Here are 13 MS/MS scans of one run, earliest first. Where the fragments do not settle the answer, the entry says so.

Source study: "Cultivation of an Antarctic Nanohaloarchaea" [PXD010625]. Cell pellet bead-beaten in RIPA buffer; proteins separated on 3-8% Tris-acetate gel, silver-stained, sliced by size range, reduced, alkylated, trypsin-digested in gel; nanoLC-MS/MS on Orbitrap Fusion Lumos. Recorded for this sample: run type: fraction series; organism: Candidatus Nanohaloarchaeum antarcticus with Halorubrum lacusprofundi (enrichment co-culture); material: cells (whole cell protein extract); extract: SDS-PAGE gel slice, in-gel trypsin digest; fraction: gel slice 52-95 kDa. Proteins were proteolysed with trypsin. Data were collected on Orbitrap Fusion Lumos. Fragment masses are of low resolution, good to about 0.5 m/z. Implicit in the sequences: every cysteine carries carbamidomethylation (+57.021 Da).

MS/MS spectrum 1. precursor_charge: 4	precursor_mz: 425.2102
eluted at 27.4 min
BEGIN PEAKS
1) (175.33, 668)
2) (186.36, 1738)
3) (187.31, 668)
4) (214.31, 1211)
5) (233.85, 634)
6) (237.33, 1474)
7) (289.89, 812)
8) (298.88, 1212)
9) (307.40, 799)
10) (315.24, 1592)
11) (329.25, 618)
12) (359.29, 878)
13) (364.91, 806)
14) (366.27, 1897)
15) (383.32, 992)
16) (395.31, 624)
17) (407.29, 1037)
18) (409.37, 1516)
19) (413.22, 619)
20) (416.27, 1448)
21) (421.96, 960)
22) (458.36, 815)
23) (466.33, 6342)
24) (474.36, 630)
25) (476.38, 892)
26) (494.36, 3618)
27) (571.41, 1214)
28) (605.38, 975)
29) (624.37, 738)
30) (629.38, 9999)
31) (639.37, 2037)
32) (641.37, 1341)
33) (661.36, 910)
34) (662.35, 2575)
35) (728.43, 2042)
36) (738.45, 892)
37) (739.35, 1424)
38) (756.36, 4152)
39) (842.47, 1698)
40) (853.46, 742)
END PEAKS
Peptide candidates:
* VHEQFDVNVYGPHR via the M+1 peak	99%
Mods: none
Chemical formula: C76H109N23O22
Backbone bonds with an ion: 11 of 13
Precursor neutral mass: 1696.812 Da (M+1 peak)
Order not fixed by the main ion series: V1-H2, P12-H13
What each peak is: 175.33 (y1+), 409.37 (y3+), 466.33 (y4+), 233.85 (y4++), 629.38 (y5+), 728.43 (y6+), 364.91 (y6++), 842.47 (y7+), 421.96 (y7++), 237.33 (b2+), 366.27 (b3+), 494.36 (b4+), 641.37 (b5+), 756.36 (b6+), 624.37 (b5-NH3+), 738.45 (b6-H2O+), 739.35 (b6-NH3+), 476.38 (b8-H2O++ or b4-H2O+)

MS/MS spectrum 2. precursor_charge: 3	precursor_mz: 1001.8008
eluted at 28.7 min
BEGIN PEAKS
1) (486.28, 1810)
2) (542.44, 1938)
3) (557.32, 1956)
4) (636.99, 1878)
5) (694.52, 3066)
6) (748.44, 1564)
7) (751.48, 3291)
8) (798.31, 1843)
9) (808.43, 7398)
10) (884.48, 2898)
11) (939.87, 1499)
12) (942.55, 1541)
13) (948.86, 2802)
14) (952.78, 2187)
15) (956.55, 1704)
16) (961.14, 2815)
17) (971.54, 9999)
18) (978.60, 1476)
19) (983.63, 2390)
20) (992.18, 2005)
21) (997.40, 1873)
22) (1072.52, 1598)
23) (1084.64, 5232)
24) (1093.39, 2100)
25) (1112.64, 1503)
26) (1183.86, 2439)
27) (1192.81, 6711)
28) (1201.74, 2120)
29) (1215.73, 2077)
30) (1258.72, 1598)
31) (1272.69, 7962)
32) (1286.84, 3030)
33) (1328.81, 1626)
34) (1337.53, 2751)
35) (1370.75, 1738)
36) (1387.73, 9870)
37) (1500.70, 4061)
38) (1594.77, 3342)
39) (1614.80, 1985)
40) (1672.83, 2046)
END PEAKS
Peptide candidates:
* SGPSTGMPTKQEQGDLN(+0.98)GMLYGGHGEVPR via the M+2 peak	90%
Mods: deamidation on N17
Chemical formula: C125H197N37O45S2
Backbone bonds with an ion: 17 of 28
Precursor neutral mass: 3002.381 Da (M+2 peak)
Order not fixed by the main ion series: S1-S4, G6-M7, P8-T9, K10-Q11, G14-D15, G25-R29
What each peak is: 557.32 (y5+), 694.52 (y6+), 751.48 (y7+), 808.43 (y8+), 971.54 (y9+), 486.28 (y9++), 1084.64 (y10+), 1215.73 (y11+), 1272.69 (y12+), 636.99 (y12++), 1387.73 (y13+), 1500.70 (y14+), 1672.83 (y16+), 1093.39 (y20++), 1192.81 (y22++), 1286.84 (y24++), 1337.53 (y25++), 1072.52 (b11+), 1201.74 (b12+), 1614.80 (b16+), 1370.75 (y13-NH3+), 956.55 (y18-H2O++), 1183.86 (y22-H2O++)

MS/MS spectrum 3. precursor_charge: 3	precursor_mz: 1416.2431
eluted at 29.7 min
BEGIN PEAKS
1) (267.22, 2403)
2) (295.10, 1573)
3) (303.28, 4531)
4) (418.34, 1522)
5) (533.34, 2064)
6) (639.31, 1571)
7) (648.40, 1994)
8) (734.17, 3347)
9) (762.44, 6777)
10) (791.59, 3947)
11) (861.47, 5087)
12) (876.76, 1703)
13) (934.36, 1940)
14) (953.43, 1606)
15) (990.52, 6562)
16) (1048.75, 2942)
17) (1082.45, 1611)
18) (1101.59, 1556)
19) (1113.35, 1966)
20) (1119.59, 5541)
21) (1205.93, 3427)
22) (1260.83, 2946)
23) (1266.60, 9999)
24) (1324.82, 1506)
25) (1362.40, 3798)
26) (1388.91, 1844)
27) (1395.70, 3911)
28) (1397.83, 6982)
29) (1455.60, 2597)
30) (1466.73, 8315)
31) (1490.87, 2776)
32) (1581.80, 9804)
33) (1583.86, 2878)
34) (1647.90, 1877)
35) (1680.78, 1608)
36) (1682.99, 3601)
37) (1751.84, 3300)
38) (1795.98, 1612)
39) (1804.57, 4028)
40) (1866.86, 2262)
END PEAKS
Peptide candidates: no confident match
Precursor neutral mass: 4245.707 Da

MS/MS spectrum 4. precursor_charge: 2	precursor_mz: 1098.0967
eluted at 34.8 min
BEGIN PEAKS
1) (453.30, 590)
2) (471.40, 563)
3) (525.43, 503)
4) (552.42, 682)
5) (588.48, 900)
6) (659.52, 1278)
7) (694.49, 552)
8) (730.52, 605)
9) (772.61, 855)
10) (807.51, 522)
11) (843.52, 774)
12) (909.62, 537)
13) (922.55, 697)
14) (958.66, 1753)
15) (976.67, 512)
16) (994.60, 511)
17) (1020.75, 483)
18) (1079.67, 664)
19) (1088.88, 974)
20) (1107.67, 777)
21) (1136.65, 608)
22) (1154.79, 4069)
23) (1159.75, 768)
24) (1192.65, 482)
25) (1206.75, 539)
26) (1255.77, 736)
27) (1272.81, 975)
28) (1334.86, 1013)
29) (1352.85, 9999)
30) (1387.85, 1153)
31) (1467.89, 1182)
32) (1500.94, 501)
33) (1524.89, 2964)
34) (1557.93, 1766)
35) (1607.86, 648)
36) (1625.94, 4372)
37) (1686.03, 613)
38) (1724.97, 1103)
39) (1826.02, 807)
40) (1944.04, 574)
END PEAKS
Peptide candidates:
* HLEEKGIDINVSEPIVVFR via the M+1 peak	90%
Mods: none
Chemical formula: C99H160N26O30
Backbone bonds with an ion: 8 of 18
Precursor neutral mass: 2194.179 Da (M+1 peak)
Order not fixed by the main ion series: H1-L2, N10-E13, P14-R19
What each peak is: 730.52 (y6+), 1159.75 (y10+), 1272.81 (y11+), 1387.85 (y12+), 1500.94 (y13+), 1557.93 (y14+), 1686.03 (y15+), 843.52 (y15++), 1944.04 (y17+), 807.51 (b7+), 922.55 (b8+), 1255.77 (y11-NH3+), 659.52 (b12-H2O++), 772.61 (b14-H2O++), 1088.88 (precursor-H2O++)

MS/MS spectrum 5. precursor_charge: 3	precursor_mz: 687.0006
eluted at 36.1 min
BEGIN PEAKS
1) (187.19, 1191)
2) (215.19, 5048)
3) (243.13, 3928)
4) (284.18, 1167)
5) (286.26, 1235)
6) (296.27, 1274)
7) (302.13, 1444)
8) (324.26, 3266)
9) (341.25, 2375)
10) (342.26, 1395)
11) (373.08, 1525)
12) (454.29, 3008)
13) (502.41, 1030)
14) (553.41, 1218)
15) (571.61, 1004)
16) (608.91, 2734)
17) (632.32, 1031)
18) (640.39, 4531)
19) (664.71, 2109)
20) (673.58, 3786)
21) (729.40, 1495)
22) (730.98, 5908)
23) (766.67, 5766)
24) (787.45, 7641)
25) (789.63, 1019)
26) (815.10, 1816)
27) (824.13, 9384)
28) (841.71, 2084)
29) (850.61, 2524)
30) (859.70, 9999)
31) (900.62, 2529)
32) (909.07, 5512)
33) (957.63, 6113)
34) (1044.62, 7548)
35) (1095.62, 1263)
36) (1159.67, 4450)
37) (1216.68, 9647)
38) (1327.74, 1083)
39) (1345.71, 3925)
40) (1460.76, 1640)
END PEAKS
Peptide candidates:
* ELVADADEGDSGLFSVLGHK	99%
Mods: none
Chemical formula: C89H139N23O33
Backbone bonds with an ion: 17 of 19
Precursor neutral mass: 2057.980 Da
Order not fixed by the main ion series: E1-L2, H19-K20
What each peak is: 284.18 (y2+), 341.25 (y3+), 454.29 (y4+), 553.41 (y5+), 640.39 (y6+), 787.45 (y7+), 900.62 (y8+), 957.63 (y9+), 1044.62 (y10+), 1159.67 (y11+), 1216.68 (y12+), 608.91 (y12++), 1345.71 (y13+), 673.58 (y13++), 1460.76 (y14+), 730.98 (y14++), 766.67 (y15++), 824.13 (y16++), 859.70 (y17++), 909.07 (y18++), 243.13 (b2+), 1327.74 (y13-H2O+), 815.10 (y16-H2O++), 850.61 (y17-H2O++), 324.26 (b3-H2O+), 215.19 (a2+)

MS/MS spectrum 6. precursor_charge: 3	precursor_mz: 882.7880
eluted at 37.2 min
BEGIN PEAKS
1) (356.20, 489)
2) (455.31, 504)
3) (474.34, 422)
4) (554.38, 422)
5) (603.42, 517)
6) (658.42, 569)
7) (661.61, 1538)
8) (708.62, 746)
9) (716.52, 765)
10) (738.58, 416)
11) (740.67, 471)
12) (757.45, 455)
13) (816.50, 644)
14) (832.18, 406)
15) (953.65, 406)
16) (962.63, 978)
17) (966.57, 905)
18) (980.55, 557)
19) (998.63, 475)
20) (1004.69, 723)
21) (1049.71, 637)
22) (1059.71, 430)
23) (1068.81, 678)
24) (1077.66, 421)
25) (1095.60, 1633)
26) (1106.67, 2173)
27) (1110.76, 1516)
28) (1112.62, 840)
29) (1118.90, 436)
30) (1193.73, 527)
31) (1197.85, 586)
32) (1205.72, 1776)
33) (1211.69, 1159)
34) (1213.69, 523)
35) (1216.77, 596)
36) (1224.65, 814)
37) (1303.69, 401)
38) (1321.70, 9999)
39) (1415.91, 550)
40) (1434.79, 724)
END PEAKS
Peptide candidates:
* VNAGLVGGGTATNVIPEESYIEGELR via the M+1 peak	99%
Mods: none
Chemical formula: C114H185N31O41
Backbone bonds with an ion: 13 of 25
Precursor neutral mass: 2645.342 Da (M+1 peak)
Order not fixed by the main ion series: V1-N2, A3-L5, G7-T12, S19-Y20, G23-R26
What each peak is: 474.34 (y4+), 603.42 (y5+), 716.52 (y6+), 966.57 (y8+), 1095.60 (y9+), 1224.65 (y10+), 1321.70 (y11+), 661.61 (y11++), 1434.79 (y12+), 1216.77 (y24++), 455.31 (b5+), 554.38 (b6+), 998.63 (b12+), 1112.62 (b13+), 1211.69 (b14+), 1303.69 (y11-H2O+), 1193.73 (b14-H2O+)

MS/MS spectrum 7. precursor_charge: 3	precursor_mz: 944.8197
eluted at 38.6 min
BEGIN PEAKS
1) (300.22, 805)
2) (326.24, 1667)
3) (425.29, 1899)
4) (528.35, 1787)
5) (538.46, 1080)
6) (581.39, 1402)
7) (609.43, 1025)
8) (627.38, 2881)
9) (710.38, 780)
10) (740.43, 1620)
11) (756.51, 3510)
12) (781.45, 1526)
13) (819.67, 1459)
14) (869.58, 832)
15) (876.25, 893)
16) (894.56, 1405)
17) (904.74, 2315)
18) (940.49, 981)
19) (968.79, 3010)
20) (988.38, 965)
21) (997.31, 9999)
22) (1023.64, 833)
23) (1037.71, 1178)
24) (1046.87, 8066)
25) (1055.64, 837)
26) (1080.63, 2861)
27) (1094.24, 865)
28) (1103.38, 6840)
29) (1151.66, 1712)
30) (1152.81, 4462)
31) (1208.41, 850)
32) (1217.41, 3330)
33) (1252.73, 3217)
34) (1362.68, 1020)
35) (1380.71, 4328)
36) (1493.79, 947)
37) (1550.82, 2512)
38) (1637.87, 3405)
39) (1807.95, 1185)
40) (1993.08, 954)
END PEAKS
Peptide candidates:
* SDPVEVIVGGAGLSGIQTAGEIAEYRDK via the M+1 peak	99%
Mods: none
Chemical formula: C122H199N33O44
Backbone bonds with an ion: 21 of 27
Precursor neutral mass: 2831.437 Da (M+1 peak)
Order not fixed by the main ion series: S1-P3, G10-A11, Y25-K28
What each peak is: 581.39 (y4+), 710.38 (y5+), 781.45 (y6+), 894.56 (y7+), 1023.64 (y8+), 1080.63 (y9+), 1151.66 (y10+), 1252.73 (y11+), 1380.71 (y12+), 1493.79 (y13+), 1550.82 (y14+), 1637.87 (y15+), 819.67 (y15++), 876.25 (y16++), 1807.95 (y17+), 904.74 (y17++), 968.79 (y19++), 1993.08 (y20+), 997.31 (y20++), 1046.87 (y21++), 1103.38 (y22++), 1152.81 (y23++), 1217.41 (y24++), 300.22 (b3+), 528.35 (b5+), 627.38 (b6+), 740.43 (b7+), 1362.68 (y12-H2O+), 1037.71 (y21-H2O++), 1094.24 (y22-H2O++), 609.43 (b6-H2O+)

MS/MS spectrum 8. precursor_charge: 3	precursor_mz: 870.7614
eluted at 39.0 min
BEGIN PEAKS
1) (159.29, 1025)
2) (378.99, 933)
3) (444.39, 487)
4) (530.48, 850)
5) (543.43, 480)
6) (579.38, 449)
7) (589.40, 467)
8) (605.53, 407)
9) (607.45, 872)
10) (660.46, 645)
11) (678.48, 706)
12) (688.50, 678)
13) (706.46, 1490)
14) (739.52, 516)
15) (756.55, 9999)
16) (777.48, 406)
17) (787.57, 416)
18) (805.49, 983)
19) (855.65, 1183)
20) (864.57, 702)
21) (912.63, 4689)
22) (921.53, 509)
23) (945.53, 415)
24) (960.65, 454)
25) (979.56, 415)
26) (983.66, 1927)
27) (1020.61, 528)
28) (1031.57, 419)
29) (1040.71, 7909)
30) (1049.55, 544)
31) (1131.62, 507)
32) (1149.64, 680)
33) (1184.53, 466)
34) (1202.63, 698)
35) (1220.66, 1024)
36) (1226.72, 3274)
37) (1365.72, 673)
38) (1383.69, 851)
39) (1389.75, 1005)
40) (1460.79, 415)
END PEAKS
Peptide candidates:
* VYTDAGVVGTGEAYWGAGVPELIER via the M+1 peak	90%
Mods: none
Chemical formula: C118H177N29O38
Backbone bonds with an ion: 13 of 24
Precursor neutral mass: 2609.262 Da (M+1 peak)
Order not fixed by the main ion series: V1-G6, G9-G11, P20-E21, L22-R25
What each peak is: 530.48 (y4+), 756.55 (y6+), 378.99 (y6++), 855.65 (y7+), 912.63 (y8+), 983.66 (y9+), 1040.71 (y10+), 1226.72 (y11+), 1389.75 (y12+), 1460.79 (y13+), 607.45 (b6+), 706.46 (b7+), 805.49 (b8+), 1020.61 (b11+), 1149.64 (b12+), 1220.66 (b13+), 1383.69 (b14+), 739.52 (y6-NH3+), 589.40 (b6-H2O+), 688.50 (b7-H2O+), 787.57 (b8-H2O+), 945.53 (b10-H2O+), 1131.62 (b12-H2O+), 1202.63 (b13-H2O+), 1365.72 (b14-H2O+), 1031.57 (b21-H2O++), 579.38 (a6+), 678.48 (a7+), 777.48 (a8+), 864.57 (precursor-H2O+++), 159.29 (immonium W)

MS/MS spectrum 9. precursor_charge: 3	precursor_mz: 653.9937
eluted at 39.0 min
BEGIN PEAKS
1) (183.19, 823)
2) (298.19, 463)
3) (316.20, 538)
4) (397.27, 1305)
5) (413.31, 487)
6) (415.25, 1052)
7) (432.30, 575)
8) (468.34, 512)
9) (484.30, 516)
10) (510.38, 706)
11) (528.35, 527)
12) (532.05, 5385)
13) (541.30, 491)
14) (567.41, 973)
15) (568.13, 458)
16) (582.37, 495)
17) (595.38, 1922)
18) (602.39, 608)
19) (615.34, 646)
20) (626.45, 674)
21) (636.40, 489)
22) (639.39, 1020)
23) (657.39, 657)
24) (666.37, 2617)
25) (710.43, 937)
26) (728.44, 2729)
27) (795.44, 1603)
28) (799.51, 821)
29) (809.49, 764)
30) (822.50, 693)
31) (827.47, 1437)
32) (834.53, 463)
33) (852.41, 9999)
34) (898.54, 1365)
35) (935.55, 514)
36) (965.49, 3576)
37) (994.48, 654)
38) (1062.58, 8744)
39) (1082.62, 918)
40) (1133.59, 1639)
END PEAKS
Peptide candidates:
* EWVIEAVAPLGEAYQER	90%
Mods: none
Chemical formula: C89H134N22O28
Backbone bonds with an ion: 13 of 16
Precursor neutral mass: 1958.959 Da
Order not fixed by the main ion series: E1-W2, Q15-R17
What each peak is: 432.30 (y3+), 595.38 (y4+), 666.37 (y5+), 795.44 (y6+), 852.41 (y7+), 965.49 (y8+), 1062.58 (y9+), 532.05 (y9++), 1133.59 (y10+), 567.41 (y10++), 316.20 (b2+), 415.25 (b3+), 528.35 (b4+), 657.39 (b5+), 728.44 (b6+), 827.47 (b7+), 898.54 (b8+), 834.53 (y7-H2O+), 397.27 (b3-H2O+), 510.38 (b4-H2O+), 639.39 (b5-H2O+), 710.43 (b6-H2O+), 809.49 (b7-H2O+), 799.51 (a7+)

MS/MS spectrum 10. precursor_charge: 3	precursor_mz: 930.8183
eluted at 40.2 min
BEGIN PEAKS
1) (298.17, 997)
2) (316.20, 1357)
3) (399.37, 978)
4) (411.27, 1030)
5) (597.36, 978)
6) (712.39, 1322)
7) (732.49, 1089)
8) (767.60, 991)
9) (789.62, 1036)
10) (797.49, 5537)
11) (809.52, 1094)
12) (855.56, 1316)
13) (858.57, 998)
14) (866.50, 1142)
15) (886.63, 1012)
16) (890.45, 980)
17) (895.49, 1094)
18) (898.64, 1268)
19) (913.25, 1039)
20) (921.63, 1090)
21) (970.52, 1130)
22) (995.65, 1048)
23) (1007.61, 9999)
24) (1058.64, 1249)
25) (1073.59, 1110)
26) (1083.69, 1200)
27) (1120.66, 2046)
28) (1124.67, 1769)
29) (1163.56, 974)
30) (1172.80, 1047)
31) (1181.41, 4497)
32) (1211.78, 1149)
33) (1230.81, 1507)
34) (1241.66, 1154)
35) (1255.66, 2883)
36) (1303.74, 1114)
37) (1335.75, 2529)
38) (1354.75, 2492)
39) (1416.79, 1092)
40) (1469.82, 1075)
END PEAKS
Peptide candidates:
* EADLPALEVSDWKSQIPIPELPDAR via the M+1 peak	90%
Mods: none
Chemical formula: C125H197N31O41
Backbone bonds with an ion: 8 of 24
Precursor neutral mass: 2789.433 Da (M+1 peak)
Order not fixed by the main ion series: E1-D3, P5-A6, L7-W12, S14-Q15, P17-I18, P19-R25
What each peak is: 797.49 (y7+), 399.37 (y7++), 1007.61 (y9+), 1120.66 (y10+), 1335.75 (y12+), 732.49 (y13++), 1181.41 (y21++), 316.20 (b3+), 597.36 (b6+), 1230.81 (y11-H2O+), 298.17 (b3-H2O+), 411.27 (b4-H2O+)

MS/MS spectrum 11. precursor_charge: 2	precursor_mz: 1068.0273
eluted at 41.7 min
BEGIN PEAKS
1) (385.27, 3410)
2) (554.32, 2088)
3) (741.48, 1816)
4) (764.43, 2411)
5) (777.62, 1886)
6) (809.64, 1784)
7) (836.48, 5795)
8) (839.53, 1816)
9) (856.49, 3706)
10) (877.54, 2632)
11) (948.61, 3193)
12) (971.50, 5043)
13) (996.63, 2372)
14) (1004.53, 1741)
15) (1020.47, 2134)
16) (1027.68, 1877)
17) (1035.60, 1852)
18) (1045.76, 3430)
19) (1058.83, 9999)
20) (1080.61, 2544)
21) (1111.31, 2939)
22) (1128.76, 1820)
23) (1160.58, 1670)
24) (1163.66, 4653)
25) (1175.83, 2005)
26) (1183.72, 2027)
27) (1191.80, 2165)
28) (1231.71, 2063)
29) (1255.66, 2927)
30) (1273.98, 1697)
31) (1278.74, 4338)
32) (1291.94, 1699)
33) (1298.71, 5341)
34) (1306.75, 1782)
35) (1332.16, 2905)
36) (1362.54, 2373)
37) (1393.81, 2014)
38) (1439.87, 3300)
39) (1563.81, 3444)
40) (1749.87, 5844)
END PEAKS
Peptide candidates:
* RLDGEGIDDVIDAFTAAAER via the M+1 peak	90%
Mods: none
Chemical formula: C90H144N26O34
Backbone bonds with an ion: 8 of 19
Precursor neutral mass: 2134.040 Da (M+1 peak)
Order not fixed by the main ion series: R1-D3, G4-E5, G6-I7, V10-I11, A13-T15, A16-R20
What each peak is: 836.48 (y8+), 1163.66 (y11+), 1278.74 (y12+), 1393.81 (y13+), 1563.81 (y15+), 1749.87 (y17+), 385.27 (b3+), 741.48 (b7+), 856.49 (b8+), 971.50 (b9+), 1183.72 (b11+), 1298.71 (b12+), 809.64 (b15++), 554.32 (b5-NH3+), 839.53 (b8-NH3+), 1058.83 (precursor-H2O++)

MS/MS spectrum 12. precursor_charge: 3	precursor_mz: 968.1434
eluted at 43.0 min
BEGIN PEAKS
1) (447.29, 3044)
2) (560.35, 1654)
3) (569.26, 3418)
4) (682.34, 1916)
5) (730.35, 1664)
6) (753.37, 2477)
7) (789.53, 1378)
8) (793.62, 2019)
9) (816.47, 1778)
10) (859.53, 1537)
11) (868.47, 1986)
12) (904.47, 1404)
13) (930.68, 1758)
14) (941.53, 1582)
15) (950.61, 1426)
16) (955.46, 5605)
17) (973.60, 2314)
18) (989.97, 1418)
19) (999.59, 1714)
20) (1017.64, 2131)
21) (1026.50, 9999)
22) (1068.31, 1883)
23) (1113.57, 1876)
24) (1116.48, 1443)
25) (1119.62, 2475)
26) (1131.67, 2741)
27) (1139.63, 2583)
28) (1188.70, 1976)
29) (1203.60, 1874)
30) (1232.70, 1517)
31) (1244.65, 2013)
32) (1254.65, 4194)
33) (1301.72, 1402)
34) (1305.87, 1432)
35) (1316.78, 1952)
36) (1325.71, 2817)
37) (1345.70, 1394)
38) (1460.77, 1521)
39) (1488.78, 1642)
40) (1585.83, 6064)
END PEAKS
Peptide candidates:
* AISAFATAGQVLGEPYADIASDALSFCR via the M+1 peak	90%
Mods: only the fixed ones
Chemical formula: C128H197N33O42S
Backbone bonds with an ion: 12 of 27
Precursor neutral mass: 2901.408 Da (M+1 peak)
Order not fixed by the main ion series: A1-V11, L12-E14, S25-R28
What each peak is: 569.26 (y4+), 682.34 (y5+), 753.37 (y6+), 868.47 (y7+), 955.46 (y8+), 1026.50 (y9+), 1139.63 (y10+), 1254.65 (y11+), 1325.71 (y12+), 1488.78 (y13+), 1585.83 (y14+), 793.62 (y14++), 1017.64 (b11+), 1316.78 (b14+), 999.59 (b11-H2O+), 1113.57 (b12-NH3+)

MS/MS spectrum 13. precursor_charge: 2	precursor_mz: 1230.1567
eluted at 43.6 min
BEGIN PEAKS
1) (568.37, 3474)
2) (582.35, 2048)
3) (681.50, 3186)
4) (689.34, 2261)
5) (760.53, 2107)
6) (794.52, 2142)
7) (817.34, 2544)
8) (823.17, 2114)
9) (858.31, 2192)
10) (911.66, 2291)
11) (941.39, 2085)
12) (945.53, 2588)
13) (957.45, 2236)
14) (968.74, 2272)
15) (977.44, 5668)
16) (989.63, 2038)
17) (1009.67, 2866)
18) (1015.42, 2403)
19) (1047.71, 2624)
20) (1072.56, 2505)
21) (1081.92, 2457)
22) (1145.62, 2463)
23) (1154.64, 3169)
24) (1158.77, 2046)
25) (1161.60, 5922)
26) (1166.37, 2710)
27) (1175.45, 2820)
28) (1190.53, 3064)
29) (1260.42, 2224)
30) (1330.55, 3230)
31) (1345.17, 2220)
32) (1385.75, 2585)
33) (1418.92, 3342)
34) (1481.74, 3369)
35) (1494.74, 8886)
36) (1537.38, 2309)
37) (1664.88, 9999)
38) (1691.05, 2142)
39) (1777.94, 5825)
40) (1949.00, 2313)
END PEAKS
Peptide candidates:
* AVIVGAGLLGIDFAAICGAQDVEAK via the M+1 peak	90%
Mods: only the fixed ones
Chemical formula: C109H180N28O34S
Backbone bonds with an ion: 9 of 24
Precursor neutral mass: 2458.299 Da (M+1 peak)
Order not fixed by the main ion series: A1-G7, G10-I11, D12-A14, A15-I16, Q20-K25
What each peak is: 689.34 (y6+), 760.53 (y7+), 817.34 (y8+), 977.44 (y9+), 1161.60 (y11+), 1494.74 (y14+), 1664.88 (y16+), 1777.94 (y17+), 568.37 (b7+), 681.50 (b8+), 794.52 (b9+), 1072.56 (y10-H2O+)